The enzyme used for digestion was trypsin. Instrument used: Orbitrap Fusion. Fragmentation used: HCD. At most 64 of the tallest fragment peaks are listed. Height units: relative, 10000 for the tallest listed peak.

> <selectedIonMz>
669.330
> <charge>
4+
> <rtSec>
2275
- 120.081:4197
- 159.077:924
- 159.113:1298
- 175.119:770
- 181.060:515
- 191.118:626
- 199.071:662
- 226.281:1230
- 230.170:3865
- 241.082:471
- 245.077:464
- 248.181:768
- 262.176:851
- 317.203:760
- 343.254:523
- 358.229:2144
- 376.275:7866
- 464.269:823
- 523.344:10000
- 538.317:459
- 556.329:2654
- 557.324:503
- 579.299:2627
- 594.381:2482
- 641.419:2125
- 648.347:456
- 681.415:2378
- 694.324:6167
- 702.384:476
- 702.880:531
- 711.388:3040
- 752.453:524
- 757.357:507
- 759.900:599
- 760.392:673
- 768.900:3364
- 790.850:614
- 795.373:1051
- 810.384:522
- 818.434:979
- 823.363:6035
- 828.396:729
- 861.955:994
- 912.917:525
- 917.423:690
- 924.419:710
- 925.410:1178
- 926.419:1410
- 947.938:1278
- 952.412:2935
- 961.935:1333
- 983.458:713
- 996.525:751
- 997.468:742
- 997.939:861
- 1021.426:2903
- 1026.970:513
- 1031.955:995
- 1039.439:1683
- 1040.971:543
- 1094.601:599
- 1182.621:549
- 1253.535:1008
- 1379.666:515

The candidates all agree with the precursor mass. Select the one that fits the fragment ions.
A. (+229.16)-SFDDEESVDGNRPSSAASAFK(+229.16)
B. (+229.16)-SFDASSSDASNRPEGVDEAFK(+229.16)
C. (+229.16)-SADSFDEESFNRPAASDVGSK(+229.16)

(+229.16)-SFDDEESVDGNRPSSAASAFK(+229.16), candidate A.

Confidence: 99%
Fragment matches: 120.08 -> immonium F, 159.08 -> internal SA, 230.17 -> tag ion, 245.08 -> internal DE, 262.18 -> y2 2+, 317.20 -> b1, 376.28 -> y1, 464.27 -> b2, 523.34 -> y2, 579.30 -> b3, 594.38 -> y3, 681.42 -> y4, 694.32 -> b4, 702.38 -> y12-H2O 2+, 702.88 -> y12-NH3 2+, 711.39 -> y12 2+, 752.45 -> y5, 759.90 -> y13-H2O 2+, 760.39 -> y13-NH3 2+, 768.90 -> y13 2+, 790.85 -> b12 2+, 795.37 -> a5, 818.43 -> y14 2+, 823.36 -> b5, 861.96 -> y15 2+, 917.42 -> b15-H2O 2+, 924.42 -> a6, 926.42 -> b15 2+, 952.41 -> b6, 961.94 -> b16 2+, 1021.43 -> b7-H2O, 1031.96 -> b18-H2O 2+, 1039.44 -> b7, 1040.97 -> b18 2+, 1094.60 -> y9, 1253.54 -> b9